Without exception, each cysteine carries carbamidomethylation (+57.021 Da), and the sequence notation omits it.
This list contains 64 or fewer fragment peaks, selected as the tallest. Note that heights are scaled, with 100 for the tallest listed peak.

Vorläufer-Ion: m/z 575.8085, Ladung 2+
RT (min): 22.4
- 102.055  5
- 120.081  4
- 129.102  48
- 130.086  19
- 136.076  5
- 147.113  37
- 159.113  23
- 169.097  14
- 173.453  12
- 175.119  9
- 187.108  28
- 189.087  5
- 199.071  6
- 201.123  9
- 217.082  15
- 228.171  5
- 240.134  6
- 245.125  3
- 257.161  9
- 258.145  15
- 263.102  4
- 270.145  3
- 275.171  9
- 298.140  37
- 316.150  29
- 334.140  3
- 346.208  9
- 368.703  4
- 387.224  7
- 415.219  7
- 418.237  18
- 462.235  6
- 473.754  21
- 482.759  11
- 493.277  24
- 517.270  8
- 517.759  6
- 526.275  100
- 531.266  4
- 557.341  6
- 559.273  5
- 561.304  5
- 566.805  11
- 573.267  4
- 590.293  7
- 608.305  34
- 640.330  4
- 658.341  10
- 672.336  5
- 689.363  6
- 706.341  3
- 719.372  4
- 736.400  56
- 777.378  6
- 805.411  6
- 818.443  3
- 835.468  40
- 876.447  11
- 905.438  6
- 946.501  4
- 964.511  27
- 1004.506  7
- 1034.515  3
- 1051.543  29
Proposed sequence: VSEVKDFAQK
ID confidence: almost certain
Modifications: none | Elemental formula: C51H83N13O17 | Calculated monoisotopic mass: 1149.6030 Da | Mass error: -0.5 ppm | Backbone bonds with an ion: 9 of 9 | From protein: Putative nickel-responsive regulator (nikR, A0AA86DZP7) | Organism: Sulfurospirillum multivorans | Measured neutral mass: 1149.602 Da | Residues the ladder does not order: none
Fragment matches:
| m/z | ion |
|---|---|
| 147.113 | y1 |
| 275.171 | y2 |
| 346.208 | y3 |
| 493.277 | y4 |
| 608.305 | y5 |
| 736.400 | y6 |
| 368.703 | y6(2+) |
| 835.468 | y7 |
| 418.237 | y7(2+) |
| 964.511 | y8 |
| 482.759 | y8(2+) |
| 1051.543 | y9 |
| 526.275 | y9(2+) |
| 187.108 | b2 |
| 316.150 | b3 |
| 415.219 | b4 |
| 658.341 | b6 |
| 805.411 | b7 |
| 876.447 | b8 |
| 1004.506 | b9 |
| 129.102 | y1-18 |
| 130.086 | y1-17 |
| 257.161 | y2-18 |
| 258.145 | y2-17 |
| 590.293 | y5-18 |
| 719.372 | y6-17 |
| 818.443 | y7-17 |
| 946.501 | y8-18 |
| 473.754 | y8-18(2+) |
| 1034.515 | y9-17 |
| 517.270 | y9-18(2+) |
| 517.759 | y9-17(2+) |
| 169.097 | b2-18 |
| 298.140 | b3-18 |
| 640.330 | b6-18 |
| 159.113 | a2 |
| 387.224 | a4 |
| 566.805 | prec-18(2+) |
| 189.087 | int(SE-28) |
| 199.071 | int(SE-18) |
| 217.082 | int(SE) |
| 228.171 | int(VK) |
| 263.102 | int(DF) |
| 334.140 | int(DFA) |
| 462.235 | int(KDFA) |
| 102.055 | E immonium |
| 120.081 | F immonium |

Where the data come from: Organisms in this study: Sulfurospirillum multivorans and Sulfurospirillum cavolei NBRC 109482. Recorded for this sample: material: cells; extract: crude extract, short SDS gel cleanup. The digesting enzyme was trypsin. Recorded with HCD fragmentation (instrument: Orbitrap Fusion).